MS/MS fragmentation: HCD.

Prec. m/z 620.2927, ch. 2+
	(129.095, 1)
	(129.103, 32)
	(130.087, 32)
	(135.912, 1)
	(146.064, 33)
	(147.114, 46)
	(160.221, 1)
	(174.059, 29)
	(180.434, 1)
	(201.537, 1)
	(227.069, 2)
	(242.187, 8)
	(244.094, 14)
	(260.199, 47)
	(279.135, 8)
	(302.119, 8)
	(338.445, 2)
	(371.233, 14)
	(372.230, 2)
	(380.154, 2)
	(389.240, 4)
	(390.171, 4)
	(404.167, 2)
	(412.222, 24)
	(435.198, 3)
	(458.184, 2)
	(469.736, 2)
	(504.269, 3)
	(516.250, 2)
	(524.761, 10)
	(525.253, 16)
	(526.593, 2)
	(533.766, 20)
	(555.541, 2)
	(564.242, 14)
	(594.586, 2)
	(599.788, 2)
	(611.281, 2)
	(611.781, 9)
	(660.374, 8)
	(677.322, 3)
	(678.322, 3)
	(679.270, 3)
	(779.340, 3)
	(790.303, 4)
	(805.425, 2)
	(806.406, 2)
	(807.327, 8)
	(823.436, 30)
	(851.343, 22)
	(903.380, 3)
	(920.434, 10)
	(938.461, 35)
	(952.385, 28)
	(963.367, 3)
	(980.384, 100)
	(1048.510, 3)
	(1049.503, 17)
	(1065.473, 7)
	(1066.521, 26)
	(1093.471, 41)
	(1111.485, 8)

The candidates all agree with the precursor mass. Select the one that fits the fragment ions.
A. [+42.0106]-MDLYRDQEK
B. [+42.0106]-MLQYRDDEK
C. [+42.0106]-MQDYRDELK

C. The b and y ion matches total 5 for A, 5 for B and 16 for C.

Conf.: secure
Annotated peaks: [(147.114, "y1"), (260.199, "y2"), (389.240, "y3"), (504.269, "y4"), (660.374, "y5"), (823.436, "y6"), (412.222, "y6(2+)"), (938.461, "y7"), (469.736, "y7(2+)"), (1066.521, "y8"), (533.766, "y8(2+)"), (174.059, "b1"), (302.119, "b2"), (851.343, "b6"), (980.384, "b7"), (1093.471, "b8"), (129.103, "y1-H2O"), (130.087, "y1-NH3"), (242.187, "y2-H2O"), (371.233, "y3-H2O"), (805.425, "y6-H2O"), (806.406, "y6-NH3"), (1048.510, "y8-H2O"), (1049.503, "y8-NH3"), (524.761, "y8-H2O(2+)"), (525.253, "y8-NH3(2+)"), (146.064, "a1"), (952.385, "a7"), (1065.473, "a8"), (611.281, "precursor-H2O(2+)"), (611.781, "precursor-NH3(2+)"), (244.094, "internal-QD"), (435.198, "internal-DYR"), (564.242, "internal-YRDE")]